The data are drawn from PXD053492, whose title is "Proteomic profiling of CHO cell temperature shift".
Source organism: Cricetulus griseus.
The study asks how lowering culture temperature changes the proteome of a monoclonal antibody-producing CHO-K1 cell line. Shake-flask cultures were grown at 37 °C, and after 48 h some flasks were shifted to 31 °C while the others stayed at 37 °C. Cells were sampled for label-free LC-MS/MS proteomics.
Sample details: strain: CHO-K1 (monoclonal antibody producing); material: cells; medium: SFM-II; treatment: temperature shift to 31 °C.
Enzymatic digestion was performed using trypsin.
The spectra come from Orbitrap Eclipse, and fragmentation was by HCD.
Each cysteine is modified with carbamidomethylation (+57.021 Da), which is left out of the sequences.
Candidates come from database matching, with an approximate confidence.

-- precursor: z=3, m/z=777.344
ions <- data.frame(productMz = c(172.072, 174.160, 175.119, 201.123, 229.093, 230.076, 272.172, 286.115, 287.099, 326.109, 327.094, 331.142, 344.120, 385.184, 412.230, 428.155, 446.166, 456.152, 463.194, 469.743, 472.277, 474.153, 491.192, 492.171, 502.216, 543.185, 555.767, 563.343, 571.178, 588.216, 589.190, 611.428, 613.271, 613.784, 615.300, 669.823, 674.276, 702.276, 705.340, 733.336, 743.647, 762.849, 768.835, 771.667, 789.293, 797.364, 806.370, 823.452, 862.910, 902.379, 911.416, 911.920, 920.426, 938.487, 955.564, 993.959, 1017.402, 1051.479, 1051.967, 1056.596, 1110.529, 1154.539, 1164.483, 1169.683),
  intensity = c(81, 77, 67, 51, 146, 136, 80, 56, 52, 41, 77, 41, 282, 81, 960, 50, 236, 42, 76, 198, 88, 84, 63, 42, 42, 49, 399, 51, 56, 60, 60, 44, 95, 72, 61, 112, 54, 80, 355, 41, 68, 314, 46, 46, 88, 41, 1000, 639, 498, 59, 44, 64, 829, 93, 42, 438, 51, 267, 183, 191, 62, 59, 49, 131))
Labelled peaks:
int GN: 172.07
y1: 175.12
int LS: 201.12
b3: 229.09
int ND: 230.08
y2: 272.17
int GND: 287.10
b4-H2O: 326.11
b4-NH3: 327.09
b4: 344.12
y7++: 412.23
a5: 463.19
y8++: 469.74
b5: 491.19
int NDFD: 492.17
y10++: 555.77
b6-NH3: 589.19
y12++: 669.82
b7-NH3: 702.28
y13++: 705.34
y14++: 762.85
prec-NH3+++: 771.67
y15-H2O++: 797.36
y15++: 806.37
y7: 823.45
y16++: 862.91
y17-H2O++: 911.42
y17-NH3++: 911.92
y17++: 920.43
y8: 938.49
y18++: 993.96
y19++: 1051.48
y10: 1110.53
Peptide matches: {"GGNDFDLSDALDGDDPNPSRPR": "very strong, 99%"}
PTMs: none
Chemical formula: C95H144N30O39
Matched intensity: 77%
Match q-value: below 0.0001
Species: Cricetulus griseus
Measured neutral mass: 2329.010 Da
Stretches of unproven order: G1-N3, L11-D12, G13-D14, P16-R20